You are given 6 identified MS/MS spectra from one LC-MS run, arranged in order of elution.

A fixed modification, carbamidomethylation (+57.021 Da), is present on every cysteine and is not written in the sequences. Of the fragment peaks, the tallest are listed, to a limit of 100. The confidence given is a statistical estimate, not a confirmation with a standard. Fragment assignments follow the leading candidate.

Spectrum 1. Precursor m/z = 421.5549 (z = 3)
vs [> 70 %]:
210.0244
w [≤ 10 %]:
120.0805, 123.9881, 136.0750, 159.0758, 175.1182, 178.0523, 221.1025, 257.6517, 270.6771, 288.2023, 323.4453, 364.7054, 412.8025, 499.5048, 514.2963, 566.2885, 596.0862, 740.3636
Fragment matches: b2 = 159.0758 | y1 = 175.1182 | y4^2+ = 257.6517 | y2 = 288.2023 | y4 = 514.2963
Assignment: TGAHPDLGPELR
Confidence: 90%
Error: +1.1 ppm; Order not shown by the fragments: T1-G2, A3-G8, P9-E10

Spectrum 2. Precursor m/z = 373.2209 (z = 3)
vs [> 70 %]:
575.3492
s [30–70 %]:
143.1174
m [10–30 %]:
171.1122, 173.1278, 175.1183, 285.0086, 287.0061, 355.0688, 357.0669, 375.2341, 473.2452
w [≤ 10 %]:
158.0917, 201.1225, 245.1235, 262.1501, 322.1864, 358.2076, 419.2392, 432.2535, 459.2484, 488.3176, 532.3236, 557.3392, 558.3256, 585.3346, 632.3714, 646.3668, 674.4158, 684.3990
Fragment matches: y1-NH3 = 158.0917 | y1 = 175.1183 | y2-NH3 = 245.1235 | y2 = 262.1501 | b3 = 322.1864 | y4 = 473.2452 | b5 = 532.3236
Assignment: LAHLPLPNSR
Confidence: 90%
Error: +0.4 ppm; Order not shown by the fragments: L1-H3, L4-P5, P7-N8

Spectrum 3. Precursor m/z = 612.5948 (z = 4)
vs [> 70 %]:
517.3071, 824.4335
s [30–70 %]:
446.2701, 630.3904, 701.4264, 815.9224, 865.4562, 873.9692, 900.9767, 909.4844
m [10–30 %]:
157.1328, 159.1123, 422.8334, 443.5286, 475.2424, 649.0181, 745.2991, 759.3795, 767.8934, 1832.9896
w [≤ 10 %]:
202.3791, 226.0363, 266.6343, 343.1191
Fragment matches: b6-H2O^2+ = 266.6343 | y4 = 446.2701 | b5-H2O = 475.2424 | y5 = 517.3071 | y6 = 630.3904 | y7 = 701.4264 | b15-NH3^2+ = 759.3795 | b15^2+ = 767.8934 | b16-NH3^2+ = 815.9224 | b16^2+ = 824.4335 | b17-NH3^2+ = 865.4562 | b17^2+ = 873.9692 | b18-NH3^2+ = 900.9767 | b18^2+ = 909.4844
Assignment: QGAHVGVLMETRPSALVAIAALSR
Confidence: 90%
Error: +0.9 ppm; Order not shown by the fragments: Q1-A15, A21-R24

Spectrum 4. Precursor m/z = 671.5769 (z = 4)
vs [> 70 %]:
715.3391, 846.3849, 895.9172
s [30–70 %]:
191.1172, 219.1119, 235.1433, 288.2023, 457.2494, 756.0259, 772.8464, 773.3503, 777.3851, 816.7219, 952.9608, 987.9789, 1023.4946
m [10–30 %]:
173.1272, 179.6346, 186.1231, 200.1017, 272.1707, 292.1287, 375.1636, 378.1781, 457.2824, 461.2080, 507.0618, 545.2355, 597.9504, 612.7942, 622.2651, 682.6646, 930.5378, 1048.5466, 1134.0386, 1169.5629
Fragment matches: a2 = 191.1172 | AQ internal = 200.1017 | b2 = 219.1119 | y2 = 272.1707 | AGY internal = 292.1287 | y4 = 457.2494 | y18^3+ = 682.6646 | y12^2+ = 715.3391 | y20^3+ = 756.0259 | y13^2+ = 772.8464 | y13^2+ isotope = 773.3503 | y14^2+ = 846.3849 | y15^2+ = 895.9172 | y17^2+ = 987.9789 | y18^2+ = 1023.4946
Assignment: FAQAGYAALVFDYRHWGASDGQPR
Confidence: 90%
Error: +2.1 ppm; Order not shown by the fragments: F1-A2, Q3-A4, G5-Y6, A8-L9, Y13-D20, G21-Q22, P23-R24

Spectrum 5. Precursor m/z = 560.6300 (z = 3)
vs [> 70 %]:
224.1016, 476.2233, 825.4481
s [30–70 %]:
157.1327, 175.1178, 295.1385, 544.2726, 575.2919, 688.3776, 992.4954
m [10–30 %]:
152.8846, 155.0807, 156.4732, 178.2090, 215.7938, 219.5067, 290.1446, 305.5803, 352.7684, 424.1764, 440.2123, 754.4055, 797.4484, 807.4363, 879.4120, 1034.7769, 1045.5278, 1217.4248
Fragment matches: a2 = 157.1327 | y1 = 175.1178 | y2 = 290.1446 | b8^2+ = 440.2123 | y3 = 476.2233 | y4 = 575.2919 | y5 = 688.3776 | b8 = 879.4120 | b9 = 992.4954 | y8 = 1045.5278
Assignment: AIAEHLDELLVWDR
Confidence: 99%
Error: +0.2 ppm; Order not shown by the fragments: A1-L6, D7-E8

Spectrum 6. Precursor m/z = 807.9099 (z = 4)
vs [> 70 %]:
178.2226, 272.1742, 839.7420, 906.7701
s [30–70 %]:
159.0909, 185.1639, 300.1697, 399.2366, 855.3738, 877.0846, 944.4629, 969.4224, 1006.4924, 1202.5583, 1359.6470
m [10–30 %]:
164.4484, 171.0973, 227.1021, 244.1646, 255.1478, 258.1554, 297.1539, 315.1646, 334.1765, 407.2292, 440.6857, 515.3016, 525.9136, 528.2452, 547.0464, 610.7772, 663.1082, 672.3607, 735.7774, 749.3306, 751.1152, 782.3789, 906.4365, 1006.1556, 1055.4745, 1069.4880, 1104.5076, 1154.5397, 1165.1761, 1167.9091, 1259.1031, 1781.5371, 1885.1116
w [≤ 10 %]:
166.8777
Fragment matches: immonium W = 159.0909 | a2 = 185.1639 | EP internal = 227.1021 | y4^2+ = 258.1554 | WL-CO internal = 272.1742 | WL internal = 300.1697 | AKD internal = 315.1646 | b3 = 399.2366 | y4 = 515.3016 | y8^2+ = 528.2452 | y12^2+ = 749.3306 | y22^3+ = 839.7420 | y14^2+ = 855.3738 | y24^3+ = 906.4365 | y16^2+ = 969.4224 | y26^3+ = 1006.1556 | y26^3+ isotope = 1006.4924 | y8 = 1055.4745 | y19^2+ = 1104.5076 | y22^2+ = 1259.1031
Assignment: IVWLAEPLVAAKDLPDEPTDYFDDSRPR
Confidence: 90%
Error: -1.1 ppm; Order not shown by the fragments: I1-V2, A5-E6, P7-V9, A10-K12, D13-L14, P15-D16, E17-D20, Y21-D24, S25-R28

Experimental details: Organism: Mycolicibacterium smegmatis. Anti-FLAG M2 resin immunoprecipitation from lysates, elution with 3x FLAG peptide, tryptic digestion; nanoLC on Acclaim PepMap100 50 cm column coupled to Orbitrap Fusion Lumos, label-free. Sample details: material: cells; genotype: ApeB-FLAG; treatment: anhydrotetracycline induction; dose: 10 ng/mL anhydrotetracycline; time: stationary phase (24 h); medium: Middlebrook 7H9 with 0.2% glycerol and 0.05% Tween 80; extract: anti-FLAG immunoprecipitation eluate. The protease here was trypsin. Mass spectrometer: Orbitrap Fusion Lumos. Fragmentation method: HCD.